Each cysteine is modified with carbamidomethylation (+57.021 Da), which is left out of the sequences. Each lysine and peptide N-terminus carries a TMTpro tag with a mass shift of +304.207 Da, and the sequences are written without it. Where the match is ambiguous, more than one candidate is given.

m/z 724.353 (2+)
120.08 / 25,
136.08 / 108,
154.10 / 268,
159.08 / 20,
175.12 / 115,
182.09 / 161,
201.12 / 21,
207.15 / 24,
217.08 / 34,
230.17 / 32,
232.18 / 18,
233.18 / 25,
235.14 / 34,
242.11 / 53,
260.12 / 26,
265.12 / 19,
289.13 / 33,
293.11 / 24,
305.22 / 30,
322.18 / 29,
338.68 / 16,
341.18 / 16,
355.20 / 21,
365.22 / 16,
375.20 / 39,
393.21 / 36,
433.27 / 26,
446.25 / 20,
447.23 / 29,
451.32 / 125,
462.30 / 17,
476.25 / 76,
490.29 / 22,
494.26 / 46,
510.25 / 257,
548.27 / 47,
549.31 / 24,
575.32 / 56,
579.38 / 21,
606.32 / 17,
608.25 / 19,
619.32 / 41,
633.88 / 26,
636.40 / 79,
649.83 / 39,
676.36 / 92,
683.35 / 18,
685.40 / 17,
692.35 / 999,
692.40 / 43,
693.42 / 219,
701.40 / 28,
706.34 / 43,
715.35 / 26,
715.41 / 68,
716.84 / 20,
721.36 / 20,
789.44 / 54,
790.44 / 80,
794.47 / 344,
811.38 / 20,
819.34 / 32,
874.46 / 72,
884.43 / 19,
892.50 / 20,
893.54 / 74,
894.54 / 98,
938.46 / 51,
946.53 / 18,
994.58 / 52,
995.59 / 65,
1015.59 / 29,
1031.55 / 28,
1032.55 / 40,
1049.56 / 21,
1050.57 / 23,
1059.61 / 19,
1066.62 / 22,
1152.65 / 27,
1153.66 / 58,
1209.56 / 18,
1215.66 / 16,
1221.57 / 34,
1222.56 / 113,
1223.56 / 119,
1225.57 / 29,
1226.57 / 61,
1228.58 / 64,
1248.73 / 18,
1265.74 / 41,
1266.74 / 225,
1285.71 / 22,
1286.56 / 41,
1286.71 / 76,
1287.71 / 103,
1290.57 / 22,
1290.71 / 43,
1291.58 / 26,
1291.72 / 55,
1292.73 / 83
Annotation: 692.35 is precursor-CH4SO++, 510.25 is y4+, 175.12 is y1+, 874.46 is b6-CH4SO+, 938.46 is b6+, 706.34 is b4-H2O+, 619.32 is b3-H2O+, 289.13 is y2-NH3+, 305.22 is cleaved tag, 715.35 is precursor-H2O++, 120.08 is Imm-F, 490.29 is b2+, 811.38 is y7+, 608.25 is y5-NH3+, 462.30 is a2+
Likeliest peptide: GQM(ox)SVDGFMR (confidence 0.90)
Monoisotopic mass: 1446.6920 Da; Matched intensity: 28%; Residues the ladder does not order: G1-Q2, S4-D6, G7-M9

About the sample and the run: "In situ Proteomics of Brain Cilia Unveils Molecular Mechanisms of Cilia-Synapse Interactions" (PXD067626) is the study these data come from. The biological material was derived from Mus musculus. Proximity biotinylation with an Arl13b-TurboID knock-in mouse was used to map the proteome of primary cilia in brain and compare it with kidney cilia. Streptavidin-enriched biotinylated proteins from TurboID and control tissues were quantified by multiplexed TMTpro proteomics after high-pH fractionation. Experimental condition: extract: streptavidin-enriched biotinylated proteins; fraction: fraction 7. The peptides come from proteins digested with trypsin. The technique used to fragment the peptides was HCD.